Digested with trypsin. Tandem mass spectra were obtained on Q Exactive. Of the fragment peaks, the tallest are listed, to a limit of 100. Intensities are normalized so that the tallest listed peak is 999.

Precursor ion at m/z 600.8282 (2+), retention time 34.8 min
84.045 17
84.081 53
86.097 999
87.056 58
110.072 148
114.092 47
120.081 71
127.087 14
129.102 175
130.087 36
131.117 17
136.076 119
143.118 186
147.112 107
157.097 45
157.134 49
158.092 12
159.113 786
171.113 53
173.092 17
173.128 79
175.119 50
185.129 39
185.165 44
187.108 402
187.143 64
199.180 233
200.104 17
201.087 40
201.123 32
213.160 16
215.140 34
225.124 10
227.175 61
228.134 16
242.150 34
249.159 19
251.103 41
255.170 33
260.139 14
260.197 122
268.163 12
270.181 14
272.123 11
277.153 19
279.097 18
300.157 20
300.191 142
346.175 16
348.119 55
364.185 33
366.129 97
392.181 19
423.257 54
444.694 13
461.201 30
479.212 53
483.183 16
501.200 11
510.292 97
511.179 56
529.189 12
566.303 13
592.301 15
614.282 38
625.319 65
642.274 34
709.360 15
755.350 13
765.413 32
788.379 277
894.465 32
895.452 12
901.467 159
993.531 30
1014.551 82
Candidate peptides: {"SVIIYDSYLK": "99%"}
Calculated monoisotopic mass: 1199.6438 Da
Bonds covered: 8 of 9
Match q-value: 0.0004
Neutral mass: 1199.642 Da
Order taken from the database: S1-V2
Fragment ions: L/I immonium (86.097), a2 (159.113), b2 (187.108), y6 (788.379), int(II-CO) (199.180), y1-H2O (129.102), y7 (901.467), b3 (300.191), y2 (260.197), Y immonium (136.076), y1 (147.112), int(YDS) (366.129), y4 (510.292), y8 (1014.551), y5 (625.319), int(II) (227.175), int(YDS-H2O) (348.119), y3 (423.257), K-NH3 immonium (84.081), int(IYDS) (479.212), int(VI-CO) (185.165), int(SY) (251.103), y1-NH3 (130.087), int(SYL) (364.185), int(IYD) (392.181), int(IY) (277.153), int(IY-CO) (249.159), int(YD) (279.097), int(VI) (213.160), int(SYL-H2O) (346.175), int(YDSY) (529.189)